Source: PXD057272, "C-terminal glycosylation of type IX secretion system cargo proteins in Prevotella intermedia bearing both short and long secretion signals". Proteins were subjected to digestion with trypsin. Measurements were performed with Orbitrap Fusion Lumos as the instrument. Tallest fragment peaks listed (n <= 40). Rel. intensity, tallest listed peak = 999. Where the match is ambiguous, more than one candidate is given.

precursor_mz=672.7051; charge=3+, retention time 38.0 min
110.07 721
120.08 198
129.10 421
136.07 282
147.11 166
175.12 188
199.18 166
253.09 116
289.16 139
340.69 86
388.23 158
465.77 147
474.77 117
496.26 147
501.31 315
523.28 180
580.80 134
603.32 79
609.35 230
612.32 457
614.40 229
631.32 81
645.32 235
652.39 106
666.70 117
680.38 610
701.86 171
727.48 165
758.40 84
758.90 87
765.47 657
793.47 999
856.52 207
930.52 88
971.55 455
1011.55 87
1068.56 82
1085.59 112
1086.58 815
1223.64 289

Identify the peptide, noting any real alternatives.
{"RPAGNIAIHN[+0.9840]DELILVGGR": "99%"}

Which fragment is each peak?
175.12 y1+ +R | 289.16 y3+ +GG | 388.23 y4+ +V | 501.31 y5+ +L | 614.40 y6+ +I | 727.48 y7+ +L | 856.52 y8+ +E | 971.55 y9+ +D | 1086.58 y10+ +N[+0.9840] | 1223.64 y11+ +H | 612.32 y11++ | 496.26 b5+ | 609.35 b6+ +I | 680.38 b7+ +A | 340.69 b7++ | 793.47 b8+ +I | 930.52 b9+ +H | 465.77 b9++ | 523.28 b10++ +N[+0.9840] | 580.80 b11++ +D | 645.32 b12++ +E | 701.86 b13++ +L | 758.40 b14++ +I | 1068.56 y10-H2O+ | 603.32 y11-H2O++ | 652.39 a7+ | 765.47 a8+ | 666.70 precursor-H2O+++ | 253.09 HN[+0.9840] internal | 110.07 immonium H | 758.90 b14++ isotope

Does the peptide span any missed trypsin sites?
No.

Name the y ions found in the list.
y1, y3, y4, y5, y6, y7, y8, y9, y10 and y11.